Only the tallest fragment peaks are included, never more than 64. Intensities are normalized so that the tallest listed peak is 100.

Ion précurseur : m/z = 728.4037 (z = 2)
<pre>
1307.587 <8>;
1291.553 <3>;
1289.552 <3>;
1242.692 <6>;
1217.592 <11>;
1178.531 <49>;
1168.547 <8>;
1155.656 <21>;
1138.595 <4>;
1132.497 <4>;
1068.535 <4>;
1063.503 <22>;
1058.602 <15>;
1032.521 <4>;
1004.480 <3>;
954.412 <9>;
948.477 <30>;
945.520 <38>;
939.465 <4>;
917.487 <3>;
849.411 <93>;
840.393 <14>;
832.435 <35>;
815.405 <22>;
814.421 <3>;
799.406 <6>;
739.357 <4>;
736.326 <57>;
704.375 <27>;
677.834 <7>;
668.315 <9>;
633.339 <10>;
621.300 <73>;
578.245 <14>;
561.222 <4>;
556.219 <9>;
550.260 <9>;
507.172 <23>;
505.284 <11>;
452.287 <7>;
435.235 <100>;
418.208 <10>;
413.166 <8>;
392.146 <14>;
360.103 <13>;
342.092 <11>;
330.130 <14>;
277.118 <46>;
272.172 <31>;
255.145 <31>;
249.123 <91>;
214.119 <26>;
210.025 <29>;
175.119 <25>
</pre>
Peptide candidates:
- VNSPLIQAQNMIK	almost certain
Mods: none
Chemical formula: C63H110N18O19S
Monoisotopic mass: 1454.7915 Da
Mass error: +0.9 ppm
Matched intensity: 19%
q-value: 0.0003
Source protein: Apolipoprotein B-100 (apoba, A0A1S3SQ44)
Position in protein: 1483-1495
Organism: Salmo salar
Measured neutral mass: 1454.793 Da
Residues the ladder does not order: V1-N2, N10-K13
Peak annotations: 214.119 [b2+] | 505.284 [y4+] | 633.339 [y5+] | 704.375 [y6+] | 815.405 [y7-NH3+] | 832.435 [y7+] | 945.520 [y8+] | 1058.602 [y9+] | 1155.656 [y10+] | 1242.692 [y11+]
Likely co-fragmented peptide: FEDDVLDADYPR (2+), giving 175.119 [y1+] | 272.172 [y2+] | 277.118 [b2+] | 392.146 [b3+] | 435.235 [y3+] | 507.172 [b4+] | 550.260 [y4+] | 621.300 [y5+] | 736.326 [y6+] | 849.411 [y7+] | 948.477 [y8+] | 1063.503 [y9+] | 1178.531 [y10+]

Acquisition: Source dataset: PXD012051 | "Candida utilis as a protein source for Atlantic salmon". The sample originates from Salmo salar. Recorded for this sample: material: blood plasma. The protein sample was treated with trypsin for digestion. Recorded on Q Exactive.